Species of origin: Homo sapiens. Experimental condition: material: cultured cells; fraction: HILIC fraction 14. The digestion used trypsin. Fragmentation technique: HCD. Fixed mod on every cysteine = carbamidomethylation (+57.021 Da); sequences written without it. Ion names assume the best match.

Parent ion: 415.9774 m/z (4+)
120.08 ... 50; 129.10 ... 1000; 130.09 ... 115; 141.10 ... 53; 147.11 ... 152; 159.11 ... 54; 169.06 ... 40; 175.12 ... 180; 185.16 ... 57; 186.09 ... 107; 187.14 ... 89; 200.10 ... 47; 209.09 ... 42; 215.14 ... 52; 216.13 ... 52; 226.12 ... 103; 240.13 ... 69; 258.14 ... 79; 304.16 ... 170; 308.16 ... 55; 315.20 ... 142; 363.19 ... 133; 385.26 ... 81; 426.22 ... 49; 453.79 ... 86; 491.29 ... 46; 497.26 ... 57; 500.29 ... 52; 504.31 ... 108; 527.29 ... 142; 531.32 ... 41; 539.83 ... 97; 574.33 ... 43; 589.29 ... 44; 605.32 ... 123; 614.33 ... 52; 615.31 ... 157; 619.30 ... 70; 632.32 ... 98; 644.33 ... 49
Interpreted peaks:
ion	m/z
y1-H2O	129.10
y1	147.11
y3	363.19
y5	605.32
y1-NH3	130.09
y2-H2O	258.14
b5	500.29
b2	216.13
y4	491.29
Potential peptides:
  SKGQVKEEGINKSEK [high, 90%]
PTMs: none | Precursor error: +0.8 ppm | Cleavages seen: 6 of 14 | Taxon: Homo sapiens | Neutral mass: 1659.880 Da | Order not fixed by the main ion series: S1-K2, G3-V5, K6-I10, S13-E14